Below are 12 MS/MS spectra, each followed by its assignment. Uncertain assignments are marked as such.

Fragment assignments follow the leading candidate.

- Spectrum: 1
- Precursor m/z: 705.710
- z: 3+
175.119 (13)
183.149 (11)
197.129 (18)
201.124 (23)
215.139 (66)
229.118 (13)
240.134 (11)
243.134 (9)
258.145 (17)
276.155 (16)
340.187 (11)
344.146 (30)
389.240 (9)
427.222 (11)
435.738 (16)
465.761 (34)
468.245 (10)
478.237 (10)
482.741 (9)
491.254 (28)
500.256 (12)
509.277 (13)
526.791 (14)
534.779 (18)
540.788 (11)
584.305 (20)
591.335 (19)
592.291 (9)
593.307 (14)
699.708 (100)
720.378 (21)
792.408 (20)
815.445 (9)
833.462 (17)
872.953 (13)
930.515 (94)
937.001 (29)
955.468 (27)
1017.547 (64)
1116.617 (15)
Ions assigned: 276.16: y2; 389.24: y3; 591.34: y5; 720.38: y6; 833.46: y7; 930.52: y8; 465.76: y8^2; 1017.55: y9; 509.28: y9^2; 1116.62: y10; 815.45: y14^2; 872.95: y15^2; 937.00: y16^2; 243.13: b2; 500.26: b8^2; 593.31: b10^2; 258.15: y2-18; 468.25: b4-18; 427.22: b7-18^2; 491.25: b8-18^2; 540.79: b9-18^2; 584.31: b10-18^2; 215.14: a2; 699.71: prec-18^3; 340.19: internal PLE
Peptide: EIKDAK(cam)EQVSPLETTLEK (60%); or EIKDAKE(cam)QVSPLETTLEK (10%)
The peaks do not settle the modification site.

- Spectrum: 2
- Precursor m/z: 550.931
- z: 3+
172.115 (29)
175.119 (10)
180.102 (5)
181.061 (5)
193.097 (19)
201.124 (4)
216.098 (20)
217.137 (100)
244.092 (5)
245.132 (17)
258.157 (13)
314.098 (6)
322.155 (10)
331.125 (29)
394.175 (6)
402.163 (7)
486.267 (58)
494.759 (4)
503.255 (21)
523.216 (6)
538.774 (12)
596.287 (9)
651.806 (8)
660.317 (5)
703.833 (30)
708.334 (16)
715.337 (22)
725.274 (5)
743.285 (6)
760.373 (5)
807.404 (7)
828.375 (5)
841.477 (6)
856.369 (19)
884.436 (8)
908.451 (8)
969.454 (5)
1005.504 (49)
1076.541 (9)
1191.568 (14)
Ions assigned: 394.18: y3; 523.22: y4; 708.33: y5; 807.40: y6; 908.45: y7; 1005.50: y8; 503.26: y8^2; 1076.54: y9; 538.77: y9^2; 1191.57: y10; 596.29: y10^2; 660.32: y11^2; 703.83: y12^2; 760.37: y13^2; 245.13: b2; 651.81: y11-17^2; 217.14: a2; 201.12: internal LS; 216.10: internal SQ; 244.09: internal QD; 331.13: internal SQD; 402.16: internal SQDA
Peptide: MLSQDAPTVK(cam)ESC(cam)K (90%)
Modifications: carbamidomethylation on K10 and carbamidomethylation on C13
From protein: Nibrin (NBN, O60934)
Species: Homo sapiens

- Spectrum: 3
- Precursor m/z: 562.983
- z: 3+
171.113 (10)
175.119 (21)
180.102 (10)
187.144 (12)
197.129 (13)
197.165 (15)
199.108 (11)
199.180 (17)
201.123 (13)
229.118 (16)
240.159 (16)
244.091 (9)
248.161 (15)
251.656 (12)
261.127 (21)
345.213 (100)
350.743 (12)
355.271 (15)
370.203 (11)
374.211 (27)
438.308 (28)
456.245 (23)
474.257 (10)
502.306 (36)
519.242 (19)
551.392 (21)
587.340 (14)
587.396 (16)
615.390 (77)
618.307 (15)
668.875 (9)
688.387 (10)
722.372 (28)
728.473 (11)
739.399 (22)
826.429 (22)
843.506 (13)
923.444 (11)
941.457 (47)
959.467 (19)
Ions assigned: 248.16: y2; 345.21: y3; 474.26: y4; 587.34: y5; 688.39: y6; 959.47: y9; 355.27: b3; 502.31: b4; 251.66: b4^2; 615.39: b5; 728.47: b6; 843.51: b7; 456.25: y4-18; 229.12: y4-17^2; 739.40: y7-18; 370.20: y7-18^2; 826.43: y8-18; 941.46: y9-18; 438.31: b4-64; 551.39: b5-64; 587.40: a5; 171.11: internal PT-28; 199.11: internal PT; 261.13: internal LM(ox); 374.21: internal LLM(ox)
Peptide: KLLM(ox)LIDSS(-h2o)TLEPTK (75%); or KLLM(ox)LIDS(-h2o)STLEPTK (10%)
The peaks do not settle the modification site.
From protein: Serine-protein kinase ATM (ATM, Q13315)
Species: Homo sapiens

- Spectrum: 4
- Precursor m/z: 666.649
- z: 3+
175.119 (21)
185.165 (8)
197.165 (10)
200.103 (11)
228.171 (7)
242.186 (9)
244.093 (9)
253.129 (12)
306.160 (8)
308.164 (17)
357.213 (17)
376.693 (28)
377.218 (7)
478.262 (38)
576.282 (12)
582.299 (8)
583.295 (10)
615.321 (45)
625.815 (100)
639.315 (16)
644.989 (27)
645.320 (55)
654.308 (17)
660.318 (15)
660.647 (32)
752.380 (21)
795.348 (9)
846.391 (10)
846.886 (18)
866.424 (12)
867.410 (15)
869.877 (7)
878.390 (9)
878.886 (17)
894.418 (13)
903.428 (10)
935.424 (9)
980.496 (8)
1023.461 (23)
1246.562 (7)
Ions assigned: 175.12: y1; 377.22: y3; 478.26: y4; 615.32: y5; 308.16: y5^2; 752.38: y6; 376.69: y6^2; 867.41: y7; 980.50: y8; 878.89: y14^2; 935.42: y15^2; 242.19: b2; 357.21: b3; 1246.56: b10; 846.89: y14-64^2; 869.88: y14-18^2; 903.43: y15-64^2; 645.32: prec-64^3; 660.65: prec-18^3; 244.09: internal DQ
Peptide: KLDQEM(ox)EQLN(deam)HHTTTR (95%)
Modifications: oxidation on M6 and deamidation on N10
From protein: DNA repair protein RAD50 (RAD50, Q92878)
Species: Homo sapiens

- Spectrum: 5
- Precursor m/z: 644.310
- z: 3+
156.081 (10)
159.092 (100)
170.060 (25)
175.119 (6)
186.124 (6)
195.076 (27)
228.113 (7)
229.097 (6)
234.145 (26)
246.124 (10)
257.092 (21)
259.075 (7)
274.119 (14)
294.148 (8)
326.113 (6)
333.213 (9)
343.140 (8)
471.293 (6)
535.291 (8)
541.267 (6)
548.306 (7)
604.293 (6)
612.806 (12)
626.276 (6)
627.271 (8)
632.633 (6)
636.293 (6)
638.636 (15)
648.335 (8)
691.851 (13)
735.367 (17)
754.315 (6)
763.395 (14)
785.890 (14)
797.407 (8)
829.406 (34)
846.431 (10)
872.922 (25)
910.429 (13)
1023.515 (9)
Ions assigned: 234.15: y2; 333.21: y3; 548.31: y5; 763.40: y7; 910.43: y8; 1023.52: y9; 648.34: y11^2; 691.85: y12^2; 735.37: y13^2; 785.89: y14^2; 829.41: y15^2; 872.92: y16^2; 274.12: b2; 846.43: y8-64; 797.41: y15-64^2; 343.14: b3-18; 246.12: a2; 638.64: prec-17^3; 159.09: immonium W
Peptide: WSSTSSSK(cam)IM(ox)SQSQVSK (75%)

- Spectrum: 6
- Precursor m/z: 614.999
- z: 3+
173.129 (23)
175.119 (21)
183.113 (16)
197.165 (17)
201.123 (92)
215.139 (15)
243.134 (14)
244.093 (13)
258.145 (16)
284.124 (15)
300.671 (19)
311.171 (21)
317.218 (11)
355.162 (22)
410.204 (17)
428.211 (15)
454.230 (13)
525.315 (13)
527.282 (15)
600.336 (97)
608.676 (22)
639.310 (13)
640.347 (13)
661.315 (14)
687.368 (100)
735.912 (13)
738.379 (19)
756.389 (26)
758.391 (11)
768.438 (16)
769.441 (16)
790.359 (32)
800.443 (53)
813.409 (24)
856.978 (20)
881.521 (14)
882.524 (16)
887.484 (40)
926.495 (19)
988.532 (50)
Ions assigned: 317.22: y3; 600.34: y6; 300.67: y6^2; 687.37: y7; 887.48: y9; 988.53: y10; 201.12: b2; 756.39: b8; 183.11: b2-18; 311.17: b3-18; 639.31: b7-18; 738.38: b8-18; 173.13: a2; 284.12: internal PGE; 355.16: internal PGEA; 428.21: internal PGSSV; 454.23: internal PGEAV; 527.28: internal PGSSVV
Peptide: ISQPGSSVVTSLSPGEAVK (90%)
Modifications: none
From protein: Double-strand break repair protein MRE11 (MRE11, P49959)
Species: Homo sapiens

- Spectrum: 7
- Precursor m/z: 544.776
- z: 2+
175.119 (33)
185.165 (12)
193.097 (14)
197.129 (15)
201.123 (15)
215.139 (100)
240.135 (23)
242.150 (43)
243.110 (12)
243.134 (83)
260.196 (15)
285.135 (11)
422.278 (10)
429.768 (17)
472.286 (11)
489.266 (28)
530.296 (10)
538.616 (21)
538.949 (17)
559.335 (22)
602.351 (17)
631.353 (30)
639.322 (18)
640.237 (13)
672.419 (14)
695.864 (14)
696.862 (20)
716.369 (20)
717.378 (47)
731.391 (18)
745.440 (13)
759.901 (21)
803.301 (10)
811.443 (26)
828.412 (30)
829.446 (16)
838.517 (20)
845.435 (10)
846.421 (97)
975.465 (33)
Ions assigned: 260.20: y2; 489.27: y4; 602.35: y5; 717.38: y6; 846.42: y7; 975.47: y8; 243.13: b2; 828.41: y7-18; 215.14: a2
Peptide: LEEN(deam)IDNIK (99%)
Modifications: deamidation on N4
From protein: DNA repair protein RAD50 (RAD50, Q92878)
Species: Homo sapiens

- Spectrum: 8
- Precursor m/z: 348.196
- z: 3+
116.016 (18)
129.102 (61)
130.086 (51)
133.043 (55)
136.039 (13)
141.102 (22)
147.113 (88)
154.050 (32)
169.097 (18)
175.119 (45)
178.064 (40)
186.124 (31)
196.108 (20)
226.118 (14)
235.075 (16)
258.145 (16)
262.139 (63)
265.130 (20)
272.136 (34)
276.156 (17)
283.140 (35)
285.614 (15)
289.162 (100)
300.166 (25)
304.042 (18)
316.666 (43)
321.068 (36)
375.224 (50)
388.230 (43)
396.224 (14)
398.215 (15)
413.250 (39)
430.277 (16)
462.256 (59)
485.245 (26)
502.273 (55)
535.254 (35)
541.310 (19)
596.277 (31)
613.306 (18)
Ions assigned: 175.12: y1; 289.16: y2; 388.23: y3; 502.27: y4; 300.17: b2; 413.25: b3; 541.31: b4; 272.14: y2-17; 485.25: y4-17; 613.31: y5-17; 283.14: b2-17; 396.22: b3-17
Peptide: NK(cam)LQNVNR (65%); or (cam)-NKLQNVNR (10%)
The peaks do not settle the modification site.

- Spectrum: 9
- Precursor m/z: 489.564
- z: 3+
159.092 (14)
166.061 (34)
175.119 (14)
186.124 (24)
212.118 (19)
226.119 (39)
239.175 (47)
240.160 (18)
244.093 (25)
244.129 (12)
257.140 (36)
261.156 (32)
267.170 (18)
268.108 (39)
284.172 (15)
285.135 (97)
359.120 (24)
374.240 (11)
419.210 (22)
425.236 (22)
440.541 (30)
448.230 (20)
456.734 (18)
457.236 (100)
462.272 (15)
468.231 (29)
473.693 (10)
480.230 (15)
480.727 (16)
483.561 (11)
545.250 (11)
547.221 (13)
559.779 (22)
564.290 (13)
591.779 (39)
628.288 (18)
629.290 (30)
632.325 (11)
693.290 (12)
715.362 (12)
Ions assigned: 261.16: y2; 374.24: y3; 632.33: y5; 591.78: y9^2; 440.54: y10^3; 285.14: b2; 547.22: b8^2; 244.13: y2-17; 715.36: y6-64; 559.78: y9-64^2; 257.14: a2; 468.23: prec-64^3; 483.56: prec-18^3
Peptide: FHSMK(cam)M(ox)EEINK (15%); or FHSM(cam)KM(ox)EEINK (15%); or FHSM(ox)K(cam)MEEINK (10%)
The peaks do not settle the modification site.

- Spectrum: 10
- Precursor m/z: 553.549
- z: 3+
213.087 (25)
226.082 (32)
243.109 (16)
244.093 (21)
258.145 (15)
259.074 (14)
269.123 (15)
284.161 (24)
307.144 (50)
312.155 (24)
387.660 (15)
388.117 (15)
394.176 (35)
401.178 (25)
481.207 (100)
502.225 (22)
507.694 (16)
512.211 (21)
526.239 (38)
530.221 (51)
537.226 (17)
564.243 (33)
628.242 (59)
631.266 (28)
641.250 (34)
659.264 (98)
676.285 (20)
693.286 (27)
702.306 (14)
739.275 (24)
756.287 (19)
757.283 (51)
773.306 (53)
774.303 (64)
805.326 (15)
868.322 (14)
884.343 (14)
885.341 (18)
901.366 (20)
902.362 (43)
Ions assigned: 307.14: y2; 394.18: y3; 481.21: y4; 628.24: y5; 757.28: y6; 885.34: y7; 401.18: b3; 530.22: b4; 659.26: b5; 564.24: y5-64; 693.29: y6-64; 739.28: y6-18; 868.32: y7-17; 269.12: b2-17; 512.21: b4-18; 641.25: b5-18; 756.29: b6-18; 884.34: b7-18; 502.23: a4; 631.27: a5; 244.09: internal N(deam)Q
Peptide: ERDEEN(deam)QEM(ox)SSC(cam)K (50%); or ERDEENQEM(ox)SSC(cam)K selected as M+1 (40%); or ERDEENQ(deam)EM(ox)SSC(cam)K (10%)
From protein: Nibrin (NBN, O60934)
Species: Homo sapiens

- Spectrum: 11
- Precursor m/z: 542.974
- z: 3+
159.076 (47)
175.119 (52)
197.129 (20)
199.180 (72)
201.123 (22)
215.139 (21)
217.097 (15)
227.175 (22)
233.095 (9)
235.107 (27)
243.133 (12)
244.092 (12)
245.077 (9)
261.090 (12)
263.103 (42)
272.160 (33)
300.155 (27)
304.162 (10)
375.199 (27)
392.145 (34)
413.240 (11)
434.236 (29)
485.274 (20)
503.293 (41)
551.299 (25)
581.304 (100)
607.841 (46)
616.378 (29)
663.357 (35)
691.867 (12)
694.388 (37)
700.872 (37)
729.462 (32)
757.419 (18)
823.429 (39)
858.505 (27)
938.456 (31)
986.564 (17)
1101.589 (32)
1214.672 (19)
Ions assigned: 175.12: y1; 304.16: y2; 375.20: y3; 503.29: y4; 616.38: y5; 729.46: y6; 858.51: y7; 986.56: y8; 1101.59: y9; 551.30: y9^2; 1214.67: y10; 607.84: y10^2; 700.87: y11^2; 757.42: y12^2; 227.18: b2; 413.24: b3; 691.87: y11-18^2; 199.18: a2; 215.14: internal EL-28; 243.13: internal EL; 244.09: internal DQ; 272.16: internal LE(cam)-28; 300.16: internal LE(cam)
Peptide: ILE(cam)LDQELIKAER (90%)
Modifications: carbamidomethylation on E3
From protein: DNA repair protein RAD50 (RAD50, Q92878)
Species: Homo sapiens

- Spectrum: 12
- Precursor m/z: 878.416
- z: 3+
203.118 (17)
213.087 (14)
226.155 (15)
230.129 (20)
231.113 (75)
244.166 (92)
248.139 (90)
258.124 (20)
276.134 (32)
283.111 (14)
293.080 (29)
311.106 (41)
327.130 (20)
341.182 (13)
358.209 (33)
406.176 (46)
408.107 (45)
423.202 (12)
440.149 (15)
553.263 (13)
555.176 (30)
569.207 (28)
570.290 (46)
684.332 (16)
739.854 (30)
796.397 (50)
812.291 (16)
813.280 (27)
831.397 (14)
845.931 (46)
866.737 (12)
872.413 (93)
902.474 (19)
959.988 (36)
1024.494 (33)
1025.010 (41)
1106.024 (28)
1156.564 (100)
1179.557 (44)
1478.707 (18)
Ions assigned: 244.17: y2; 358.21: y3; 570.29: y5; 684.33: y6; 831.40: y7; 1156.56: y10; 1478.71: y13; 739.85: y13^2; 796.40: y14^2; 845.93: y15^2; 902.47: y16^2; 959.99: y17^2; 1106.02: y19^2; 1179.56: y20^2; 276.13: b2; 423.20: b3; 226.16: y2-18; 341.18: y3-17; 553.26: y5-17; 258.12: b2-18; 406.18: b3-17; 569.21: b4-17; 812.29: b6-18; 813.28: b6-17; 248.14: a2; 872.41: prec-18^3; 213.09: internal PD; 283.11: internal FM(diox)-28; 293.08: internal M(diox)E; 311.11: internal FM(diox); 327.13: internal NPD; 408.11: internal M(diox)ED; 440.15: internal FM(diox)E; 555.18: internal FM(diox)ED
Peptide: QFFM(diox)EDIVLANHPDIFNPDNPK (90%)
Modifications: dioxidation on M4
From protein: Double-strand break repair protein MRE11 (MRE11, P49959)
Species: Homo sapiens

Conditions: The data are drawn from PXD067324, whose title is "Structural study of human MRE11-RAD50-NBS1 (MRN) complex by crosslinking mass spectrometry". Sample: Homo sapiens. MRN (Expi293F) with 80 bp dsDNA, ATP and ATM crosslinked with BS3, SDS-PAGE, in-gel trypsin digestion, C18 StageTips; EASY-nLC 1200 55 cm C18 column, Orbitrap Exploris 480 DDA top10, stepped HCD; xiSEARCH crosslink search. The proteins were cleaved with trypsin. Instrument: Orbitrap Exploris 480. Fragment peaks have been charge-reduced to 1+ wherever their charge could be determined.